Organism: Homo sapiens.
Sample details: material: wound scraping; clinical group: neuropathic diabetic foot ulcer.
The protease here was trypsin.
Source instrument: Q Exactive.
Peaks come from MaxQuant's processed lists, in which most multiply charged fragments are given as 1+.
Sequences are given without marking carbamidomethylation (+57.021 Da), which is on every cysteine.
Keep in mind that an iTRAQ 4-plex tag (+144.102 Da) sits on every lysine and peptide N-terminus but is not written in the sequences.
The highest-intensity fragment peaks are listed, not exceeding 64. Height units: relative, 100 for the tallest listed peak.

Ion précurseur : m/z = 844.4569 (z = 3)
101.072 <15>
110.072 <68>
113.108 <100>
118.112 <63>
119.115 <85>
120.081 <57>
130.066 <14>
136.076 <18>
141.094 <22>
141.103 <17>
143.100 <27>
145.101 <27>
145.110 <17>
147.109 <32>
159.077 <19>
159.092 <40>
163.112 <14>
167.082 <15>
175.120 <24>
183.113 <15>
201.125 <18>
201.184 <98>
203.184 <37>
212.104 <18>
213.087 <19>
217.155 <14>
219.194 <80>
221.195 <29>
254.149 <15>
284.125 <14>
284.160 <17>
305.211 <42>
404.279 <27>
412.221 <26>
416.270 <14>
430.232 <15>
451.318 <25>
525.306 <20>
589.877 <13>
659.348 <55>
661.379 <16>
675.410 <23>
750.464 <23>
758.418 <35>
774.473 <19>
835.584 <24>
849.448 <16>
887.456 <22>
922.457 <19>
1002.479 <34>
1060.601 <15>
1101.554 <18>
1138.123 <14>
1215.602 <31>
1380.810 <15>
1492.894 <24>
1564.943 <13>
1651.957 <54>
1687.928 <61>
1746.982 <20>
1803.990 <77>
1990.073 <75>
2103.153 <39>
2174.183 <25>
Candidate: SMEIPGLRAGTPYTVTLHGEVR selected as M+3 (0.60)
Assignments:
175.120 y1
110.072 imm H
136.076 imm Y
145.110 whole tag